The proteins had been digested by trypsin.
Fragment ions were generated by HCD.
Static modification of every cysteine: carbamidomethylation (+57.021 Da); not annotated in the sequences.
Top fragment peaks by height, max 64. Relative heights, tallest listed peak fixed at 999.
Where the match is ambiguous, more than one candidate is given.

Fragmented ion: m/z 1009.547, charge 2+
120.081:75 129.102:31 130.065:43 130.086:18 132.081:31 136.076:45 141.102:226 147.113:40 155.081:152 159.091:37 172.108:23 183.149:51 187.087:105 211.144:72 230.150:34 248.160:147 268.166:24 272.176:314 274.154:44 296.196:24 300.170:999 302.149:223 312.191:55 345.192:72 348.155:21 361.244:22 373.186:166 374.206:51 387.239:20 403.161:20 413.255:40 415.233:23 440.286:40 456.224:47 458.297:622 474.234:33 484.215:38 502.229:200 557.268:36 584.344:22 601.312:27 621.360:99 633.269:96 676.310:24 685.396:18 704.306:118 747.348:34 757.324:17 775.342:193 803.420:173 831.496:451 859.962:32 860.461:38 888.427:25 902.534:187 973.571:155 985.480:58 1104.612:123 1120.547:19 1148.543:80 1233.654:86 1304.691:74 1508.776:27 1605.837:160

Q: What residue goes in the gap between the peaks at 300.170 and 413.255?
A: The residue matching the gap of 113.085 is leucine or isoleucine (L/I), residue mass 113.084.

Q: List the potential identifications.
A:
1. LWIPGFAEMAAPLYPLTK (prob. 99%)

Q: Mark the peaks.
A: 147.11 (y1), 248.16 (y2), 361.24 (y3), 458.30 (y4), 621.36 (y5), 831.50 (y7), 902.53 (y8), 973.57 (y9), 1104.61 (y10), 1233.65 (y11), 1304.69 (y12), 1508.78 (y14), 1605.84 (y15), 803.42 (y15²⁺), 859.96 (y16²⁺), 300.17 (b2), 413.26 (b3), 129.10 (y1-H2O), 130.09 (y1-NH3), 230.15 (y2-H2O), 440.29 (y4-H2O), 272.18 (a2), 155.08 (internal-PG), 183.15 (internal-IP-CO), 211.14 (internal-IP), 268.17 (internal-IPG), 302.15 (internal-PGF), 312.19 (internal-PLT), 348.16 (internal-FAE), 373.19 (internal-PGFA), 374.21 (internal-PLY), 403.16 (internal-AEMA), 415.23 (internal-IPGF), 502.23 (internal-PGFAE), 584.34 (internal-PLYPL), 633.27 (internal-PGFAEM), 685.40 (internal-PLYPLT), 120.08 (Imm-F), 136.08 (Imm-Y), 159.09 (Imm-W), 860.46 (y16²⁺ iso1)

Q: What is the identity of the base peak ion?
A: m/z 300.170 is assigned as b2, that is, the first 2 residues (LW), charge 1+.

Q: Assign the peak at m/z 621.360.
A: Assignment for m/z 621.360: y5, i.e. the last 5 residues (YPLTK), charge 1+.

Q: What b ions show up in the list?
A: b2 and b3.

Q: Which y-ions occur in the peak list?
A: y1, y2, y3, y4, y5, y7, y8, y9, y10, y11, y12, y14, y15 and y16.